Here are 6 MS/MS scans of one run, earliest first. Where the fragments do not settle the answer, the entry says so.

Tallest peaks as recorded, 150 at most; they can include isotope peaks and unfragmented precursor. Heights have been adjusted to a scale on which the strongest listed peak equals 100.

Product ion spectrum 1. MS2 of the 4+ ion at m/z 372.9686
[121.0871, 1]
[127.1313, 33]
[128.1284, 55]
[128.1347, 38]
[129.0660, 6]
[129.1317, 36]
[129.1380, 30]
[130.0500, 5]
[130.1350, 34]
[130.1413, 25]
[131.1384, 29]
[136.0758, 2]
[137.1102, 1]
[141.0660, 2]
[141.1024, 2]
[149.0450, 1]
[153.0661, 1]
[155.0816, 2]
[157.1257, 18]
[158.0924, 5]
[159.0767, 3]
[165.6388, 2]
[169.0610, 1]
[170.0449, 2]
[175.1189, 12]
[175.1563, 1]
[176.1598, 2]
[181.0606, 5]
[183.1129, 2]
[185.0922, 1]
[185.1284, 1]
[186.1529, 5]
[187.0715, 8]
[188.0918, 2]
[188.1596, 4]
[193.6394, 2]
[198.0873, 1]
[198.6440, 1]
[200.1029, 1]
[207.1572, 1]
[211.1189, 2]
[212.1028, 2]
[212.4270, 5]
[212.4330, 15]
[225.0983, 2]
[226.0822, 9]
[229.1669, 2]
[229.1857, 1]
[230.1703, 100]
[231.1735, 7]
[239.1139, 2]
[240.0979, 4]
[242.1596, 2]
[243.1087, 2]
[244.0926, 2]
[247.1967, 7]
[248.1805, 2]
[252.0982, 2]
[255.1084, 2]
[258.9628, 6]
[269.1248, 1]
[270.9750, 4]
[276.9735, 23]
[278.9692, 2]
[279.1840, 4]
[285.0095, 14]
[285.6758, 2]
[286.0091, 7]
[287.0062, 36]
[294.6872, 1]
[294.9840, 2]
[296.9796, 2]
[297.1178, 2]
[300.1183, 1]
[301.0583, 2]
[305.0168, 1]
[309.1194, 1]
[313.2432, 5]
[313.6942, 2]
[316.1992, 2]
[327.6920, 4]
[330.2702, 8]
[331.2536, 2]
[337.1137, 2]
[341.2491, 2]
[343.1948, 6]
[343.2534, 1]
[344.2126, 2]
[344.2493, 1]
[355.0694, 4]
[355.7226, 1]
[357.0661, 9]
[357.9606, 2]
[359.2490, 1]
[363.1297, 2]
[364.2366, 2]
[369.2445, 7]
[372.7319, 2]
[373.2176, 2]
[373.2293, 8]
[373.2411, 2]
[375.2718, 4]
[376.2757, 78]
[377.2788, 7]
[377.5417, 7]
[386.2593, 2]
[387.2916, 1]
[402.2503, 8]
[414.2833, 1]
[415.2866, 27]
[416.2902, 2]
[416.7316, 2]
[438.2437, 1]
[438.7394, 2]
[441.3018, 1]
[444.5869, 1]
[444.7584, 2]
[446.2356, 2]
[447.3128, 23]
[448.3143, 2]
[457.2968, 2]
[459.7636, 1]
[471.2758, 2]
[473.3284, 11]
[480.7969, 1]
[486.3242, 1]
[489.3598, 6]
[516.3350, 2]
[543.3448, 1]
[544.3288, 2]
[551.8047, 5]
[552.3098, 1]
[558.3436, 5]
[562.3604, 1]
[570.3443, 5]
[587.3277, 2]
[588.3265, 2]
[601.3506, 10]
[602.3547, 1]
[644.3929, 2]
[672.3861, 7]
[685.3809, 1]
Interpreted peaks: intact tag (230.1703); y(1) (376.2757); reporter ion (128.1284); reporter ion (128.1347); reporter ion (129.1317); reporter ion (130.1350); reporter ion (127.1313); reporter ion (129.1380); reporter ion (131.1384); b(2) (415.2866); reporter ion (130.1413); y(2) (447.3128); b(4) (601.3506); int GEG-H2O (226.0822); a(1) (330.2702); b(5) (672.3861); y(1) isotope (377.2788); intact tag isotope (231.1735); y(3)-NH3 (558.3436); b(5)-H2O++ (327.6920); int GEG (244.0926); a(5) (644.3929); b(3) (544.3288); b(2) isotope (416.2902); a(3) (516.3350); y(6)++ (444.7584); y(2) isotope (448.3143); y(1)-NH3 (359.2490); a(2) (387.2916); b(4) isotope (602.3547)
First choice: K[TMT6plex]GEGAQNQAK[TMT6plex]
Reliability: 75%
Next best: another sequence or form, probability 25%
Precursor neutral mass: 1487.845 Da

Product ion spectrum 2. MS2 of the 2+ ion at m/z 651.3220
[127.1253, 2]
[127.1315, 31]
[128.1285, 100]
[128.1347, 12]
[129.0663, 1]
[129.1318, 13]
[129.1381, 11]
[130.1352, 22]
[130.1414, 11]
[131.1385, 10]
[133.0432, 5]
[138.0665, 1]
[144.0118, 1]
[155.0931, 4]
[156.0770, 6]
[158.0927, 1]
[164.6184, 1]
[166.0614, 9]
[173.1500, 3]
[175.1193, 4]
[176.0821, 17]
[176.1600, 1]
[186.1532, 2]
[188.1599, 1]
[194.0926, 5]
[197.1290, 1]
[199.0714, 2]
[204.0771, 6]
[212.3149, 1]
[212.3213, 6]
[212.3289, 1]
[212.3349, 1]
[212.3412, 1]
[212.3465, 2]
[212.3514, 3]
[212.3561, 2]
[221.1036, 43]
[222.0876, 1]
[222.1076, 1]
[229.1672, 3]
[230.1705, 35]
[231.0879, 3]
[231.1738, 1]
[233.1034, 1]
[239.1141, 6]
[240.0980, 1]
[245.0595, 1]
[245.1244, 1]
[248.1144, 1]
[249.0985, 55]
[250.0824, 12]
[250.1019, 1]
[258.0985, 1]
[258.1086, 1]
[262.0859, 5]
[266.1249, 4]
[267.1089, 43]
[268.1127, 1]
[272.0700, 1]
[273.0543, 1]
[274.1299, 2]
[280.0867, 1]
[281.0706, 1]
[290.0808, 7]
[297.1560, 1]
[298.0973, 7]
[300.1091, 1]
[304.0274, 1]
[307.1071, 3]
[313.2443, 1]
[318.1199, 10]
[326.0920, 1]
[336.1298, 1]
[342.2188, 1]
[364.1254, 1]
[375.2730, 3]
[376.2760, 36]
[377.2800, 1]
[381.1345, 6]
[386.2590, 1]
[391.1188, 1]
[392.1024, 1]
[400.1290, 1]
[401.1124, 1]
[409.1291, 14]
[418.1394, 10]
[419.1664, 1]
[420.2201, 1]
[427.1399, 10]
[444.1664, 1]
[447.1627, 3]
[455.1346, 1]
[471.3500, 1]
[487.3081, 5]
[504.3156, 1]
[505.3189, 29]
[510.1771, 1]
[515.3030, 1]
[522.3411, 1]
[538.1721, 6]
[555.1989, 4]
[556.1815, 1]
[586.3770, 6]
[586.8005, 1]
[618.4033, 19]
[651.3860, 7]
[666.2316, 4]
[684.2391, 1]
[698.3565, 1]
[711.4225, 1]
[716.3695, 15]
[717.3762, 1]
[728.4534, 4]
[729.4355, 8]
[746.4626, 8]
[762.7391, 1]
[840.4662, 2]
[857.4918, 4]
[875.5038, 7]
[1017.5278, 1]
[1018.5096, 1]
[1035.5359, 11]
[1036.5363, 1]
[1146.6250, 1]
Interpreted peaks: reporter ion (128.1285); b(2)-H2O (249.0985); b(2) (267.1089); y(1) (376.2760); intact tag (230.1705); reporter ion (127.1315); y(2) (505.3189); reporter ion (130.1352); y(3) (618.4033); b(3)-H2O (409.1291); reporter ion (129.1318); reporter ion (128.1347); y(6) (1035.5359); reporter ion (130.1414); reporter ion (129.1381); reporter ion (131.1385); b(3) (427.1399); int C[Carbamidomethyl]EQ (418.1394); y(4)-NH3 (729.4355); y(4) (746.4626); int C[Carbamidomethyl]E (290.0808); y(5) (875.5038); int HC[Carbamidomethyl] (298.0973); b(4)-H2O (538.1721); a(2) (239.1141); int C[Carbamidomethyl]E-CO (262.0859); C(cam) immonium (133.0432); y(2)-H2O (487.3081); int HC[Carbamidomethyl]EQ (555.1989); b(5)-H2O (666.2316); y(5)-H2O (857.4918); y(4)-H2O (728.4534); reporter ion (127.1253); int C[Carbamidomethyl]E-H2O (272.0700); y(6)-NH3 (1018.5096); y(6) isotope (1036.5363); b(2)-H2O isotope (250.1019); int EQ (258.1086); b(5) (684.2391); int C[Carbamidomethyl]EQ-H2O (400.1290); int EQ-H2O (240.0980); b(2) isotope (268.1127); y(7)++ (586.8005); intact tag isotope (231.1738); b(4) (556.1815); y(6)-H2O (1017.5278); y(1) isotope (377.2800)
First choice: EHC[Carbamidomethyl]EQLEK[TMT6plex]
Reliability: 99%
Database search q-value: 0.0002; Precursor neutral mass: 1300.629 Da

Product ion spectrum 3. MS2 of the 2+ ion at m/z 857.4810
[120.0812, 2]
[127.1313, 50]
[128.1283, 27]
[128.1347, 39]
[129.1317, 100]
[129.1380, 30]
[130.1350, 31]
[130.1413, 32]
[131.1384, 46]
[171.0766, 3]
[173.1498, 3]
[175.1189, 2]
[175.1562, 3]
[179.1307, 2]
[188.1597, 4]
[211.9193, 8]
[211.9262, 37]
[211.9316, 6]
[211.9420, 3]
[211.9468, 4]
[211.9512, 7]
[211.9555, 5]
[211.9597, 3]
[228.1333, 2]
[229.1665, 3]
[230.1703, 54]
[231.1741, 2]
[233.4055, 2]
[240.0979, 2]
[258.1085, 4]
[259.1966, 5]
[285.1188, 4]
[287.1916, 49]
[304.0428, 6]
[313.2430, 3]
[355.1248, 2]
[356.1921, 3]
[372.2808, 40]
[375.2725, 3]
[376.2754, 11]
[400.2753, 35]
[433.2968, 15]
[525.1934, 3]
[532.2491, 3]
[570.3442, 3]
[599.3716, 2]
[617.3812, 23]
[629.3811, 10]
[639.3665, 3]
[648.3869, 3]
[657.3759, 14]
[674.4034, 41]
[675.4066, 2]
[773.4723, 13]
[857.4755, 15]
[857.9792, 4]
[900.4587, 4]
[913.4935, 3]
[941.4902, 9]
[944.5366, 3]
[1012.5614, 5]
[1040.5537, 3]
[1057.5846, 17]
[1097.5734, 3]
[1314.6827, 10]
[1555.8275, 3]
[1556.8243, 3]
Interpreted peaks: reporter ion (129.1317); intact tag (230.1703); reporter ion (127.1313); b(1) (287.1916); reporter ion (131.1384); y(5) (674.4034); a(2) (372.2808); reporter ion (128.1347); b(2) (400.2753); reporter ion (130.1413); reporter ion (130.1350); reporter ion (129.1380); reporter ion (128.1283); y(4) (617.3812); y(9) (1057.5846); y(2) (433.2968); parent++ (857.4755); b(5) (657.3759); y(6) (773.4723); y(1) (376.2754); y(12) (1314.6827); a(5) (629.3811); b(8) (941.4902); a(1) (259.1966); a(9) (1012.5614); int P[Oxidation]GS (258.1085); parent++ isotope (857.9792); int P[Oxidation]GN (285.1188); b(4) (570.3442); a(8) (913.4935); b(10) (1097.5734); int P[Oxidation]G (171.0766); y(8) (944.5366); b(9) (1040.5537); b(5)-H2O (639.3665); y(5) isotope (675.4066); y(4)-H2O (599.3716); int P[Oxidation]GS-H2O (240.0979); intact tag isotope (231.1741)
First choice: [TMT6plex]-GLP[Oxidation]GSP[Oxidation]GNVGPSGK[TMT6plex]
Reliability: 75%
Next best: another sequence or form, probability 25%
Precursor neutral mass: 1712.947 Da

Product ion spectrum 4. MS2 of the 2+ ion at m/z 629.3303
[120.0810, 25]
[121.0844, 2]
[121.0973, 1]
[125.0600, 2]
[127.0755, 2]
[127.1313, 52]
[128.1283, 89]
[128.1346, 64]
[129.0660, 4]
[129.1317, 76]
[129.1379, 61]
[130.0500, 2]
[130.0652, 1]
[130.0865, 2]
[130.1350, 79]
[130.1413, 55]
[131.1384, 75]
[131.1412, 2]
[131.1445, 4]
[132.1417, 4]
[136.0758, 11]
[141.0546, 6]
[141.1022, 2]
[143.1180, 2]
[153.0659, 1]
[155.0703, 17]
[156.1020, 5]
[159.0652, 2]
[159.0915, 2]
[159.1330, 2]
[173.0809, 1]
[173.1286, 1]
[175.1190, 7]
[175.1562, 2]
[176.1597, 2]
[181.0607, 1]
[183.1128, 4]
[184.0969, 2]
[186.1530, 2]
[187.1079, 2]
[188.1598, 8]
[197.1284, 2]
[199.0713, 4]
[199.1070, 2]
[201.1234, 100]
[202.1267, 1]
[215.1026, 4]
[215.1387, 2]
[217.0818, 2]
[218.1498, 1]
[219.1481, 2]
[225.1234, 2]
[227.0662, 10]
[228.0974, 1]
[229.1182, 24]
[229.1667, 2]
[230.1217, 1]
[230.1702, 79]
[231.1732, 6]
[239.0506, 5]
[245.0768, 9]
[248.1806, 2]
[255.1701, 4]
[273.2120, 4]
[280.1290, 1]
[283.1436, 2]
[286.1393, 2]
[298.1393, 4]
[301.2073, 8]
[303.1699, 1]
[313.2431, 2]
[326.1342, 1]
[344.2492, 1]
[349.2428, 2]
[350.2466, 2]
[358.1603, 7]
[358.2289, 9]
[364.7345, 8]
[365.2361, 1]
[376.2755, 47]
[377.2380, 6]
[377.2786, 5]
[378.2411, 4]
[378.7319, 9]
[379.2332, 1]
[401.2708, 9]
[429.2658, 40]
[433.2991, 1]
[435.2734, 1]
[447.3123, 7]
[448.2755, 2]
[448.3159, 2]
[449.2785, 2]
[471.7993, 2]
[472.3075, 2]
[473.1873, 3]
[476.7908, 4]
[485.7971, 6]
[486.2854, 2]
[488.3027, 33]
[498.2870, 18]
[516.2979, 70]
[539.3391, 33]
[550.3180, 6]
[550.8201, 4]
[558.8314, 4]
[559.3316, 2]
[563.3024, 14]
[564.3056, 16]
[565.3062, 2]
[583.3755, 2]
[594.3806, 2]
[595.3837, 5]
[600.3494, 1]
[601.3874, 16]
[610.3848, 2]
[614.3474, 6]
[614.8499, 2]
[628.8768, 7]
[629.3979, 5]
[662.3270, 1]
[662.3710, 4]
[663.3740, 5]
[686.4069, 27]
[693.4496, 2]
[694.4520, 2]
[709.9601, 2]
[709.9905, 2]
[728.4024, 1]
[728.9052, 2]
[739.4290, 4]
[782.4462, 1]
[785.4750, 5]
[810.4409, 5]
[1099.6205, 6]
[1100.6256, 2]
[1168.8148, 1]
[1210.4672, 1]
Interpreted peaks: a(2) (201.1234); reporter ion (128.1283); reporter ion (130.1350); intact tag (230.1702); reporter ion (129.1317); reporter ion (131.1384); reporter ion (128.1346); reporter ion (129.1379); reporter ion (130.1413); reporter ion (127.1313); y(1) (376.2755); y(2) (539.3391); y(3) (686.4069); F immonium (120.0810); b(2) (229.1182); y(7)-NH3++ (563.3024); Y immonium (136.0758); b(3) (358.1603); intact tag isotope (231.1732); y(1) isotope (377.2786); y(4) (785.4750); reporter ion isotope (132.1417); reporter ion (131.1445); b(4) (473.1873); reporter ion (131.1412); F immonium isotope (121.0844); a(2) isotope (202.1267); b(2) isotope (230.1217)
First choice: DIEDVFYK[TMT6plex]
Reliability: 99%
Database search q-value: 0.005; Precursor neutral mass: 1256.646 Da

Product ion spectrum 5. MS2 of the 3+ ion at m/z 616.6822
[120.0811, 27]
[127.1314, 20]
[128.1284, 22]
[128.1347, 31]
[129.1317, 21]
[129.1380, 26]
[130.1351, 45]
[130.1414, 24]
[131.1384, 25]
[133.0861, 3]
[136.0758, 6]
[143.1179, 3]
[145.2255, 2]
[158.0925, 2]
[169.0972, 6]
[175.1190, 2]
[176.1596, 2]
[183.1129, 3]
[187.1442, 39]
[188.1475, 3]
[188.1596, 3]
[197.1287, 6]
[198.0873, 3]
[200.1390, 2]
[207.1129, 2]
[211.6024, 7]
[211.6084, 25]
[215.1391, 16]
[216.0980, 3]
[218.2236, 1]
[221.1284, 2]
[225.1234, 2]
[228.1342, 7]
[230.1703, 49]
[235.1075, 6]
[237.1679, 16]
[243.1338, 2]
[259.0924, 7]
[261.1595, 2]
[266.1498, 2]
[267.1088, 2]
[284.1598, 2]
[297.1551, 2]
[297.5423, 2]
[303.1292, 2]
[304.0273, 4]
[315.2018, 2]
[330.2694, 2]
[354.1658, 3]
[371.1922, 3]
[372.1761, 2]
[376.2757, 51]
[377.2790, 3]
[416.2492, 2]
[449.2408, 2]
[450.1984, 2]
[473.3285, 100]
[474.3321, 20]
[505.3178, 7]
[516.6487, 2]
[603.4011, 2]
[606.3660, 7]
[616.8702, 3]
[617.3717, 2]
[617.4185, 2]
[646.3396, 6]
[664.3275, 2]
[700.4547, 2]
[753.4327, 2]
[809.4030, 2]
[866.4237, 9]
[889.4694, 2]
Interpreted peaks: y(2) (473.3285); y(1) (376.2757); intact tag (230.1703); reporter ion (130.1351); a(2) (187.1442); reporter ion (128.1347); F immonium (120.0811); reporter ion (129.1380); reporter ion (131.1384); reporter ion (130.1414); reporter ion (128.1284); reporter ion (129.1317); reporter ion (127.1314); y(2) isotope (474.3321); y(2)++ (237.1679); b(2) (215.1391); int EE (259.0924); int LN (228.1342); b(2)-H2O (197.1287); int FS (235.1075); int SQ (216.0980); int QIE (371.1922); y(1) isotope (377.2790); int IEE-H2O (354.1658); a(2) isotope (188.1475); int SQ-H2O (198.0873); int FS-CO (207.1129); int FSSQ (450.1984); y(4) (700.4547); int LN-CO (200.1390); int IEE (372.1761); b(6) (664.3275); b(4) (449.2408); int IE (243.1338); int LF (261.1595); int IE-H2O (225.1234); int SSQ (303.1292)
First choice: TLFSSQIEELNLPK[TMT6plex]
Reliability: 70%
Next best: another sequence or form, probability 30%
Precursor neutral mass: 1847.025 Da

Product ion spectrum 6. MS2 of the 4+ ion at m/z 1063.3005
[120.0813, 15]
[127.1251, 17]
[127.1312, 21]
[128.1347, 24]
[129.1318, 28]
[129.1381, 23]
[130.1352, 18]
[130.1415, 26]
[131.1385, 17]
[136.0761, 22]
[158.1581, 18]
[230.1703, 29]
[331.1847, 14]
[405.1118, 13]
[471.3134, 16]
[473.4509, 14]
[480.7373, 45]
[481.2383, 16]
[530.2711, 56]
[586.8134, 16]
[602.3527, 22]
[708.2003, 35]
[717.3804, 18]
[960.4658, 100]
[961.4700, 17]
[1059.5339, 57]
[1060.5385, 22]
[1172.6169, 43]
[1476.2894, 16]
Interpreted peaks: b(6) (960.4658); b(7) (1059.5339); b(8) (1172.6169); intact tag (230.1703); reporter ion (129.1318); reporter ion (130.1415); reporter ion (128.1347); reporter ion (129.1381); Y immonium (136.0761); b(3) (602.3527); b(7) isotope (1060.5385); reporter ion (127.1312); b(4) (717.3804); reporter ion (130.1352); b(6) isotope (961.4700); reporter ion (131.1385); reporter ion (127.1251); b(2) (471.3134); F immonium (120.0813)
First choice: [TMT6plex]-QLMDNEVLMAFTSYATIILTK[TMT6plex]MMFMSSATAFQR picked at isotope +1
Reliability: 60%
Next best: another sequence or form, probability 40%
Precursor neutral mass: 4249.173 Da (M+1 peak)

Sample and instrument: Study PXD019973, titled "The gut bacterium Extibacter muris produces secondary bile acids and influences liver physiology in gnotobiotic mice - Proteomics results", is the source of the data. This one is from Mus musculus. Liver lysed in urea/CHAPS buffer, desalted, TMT-10-plex labelled; nano-UPLC (C18, 150 min gradient) on Q Exactive HF; search against mouse UniProt in ProteomeDiscoverer 2.2. Recorded for this sample: material: liver. The peptides result from digestion with trypsin. Instrument = Q Exactive HF.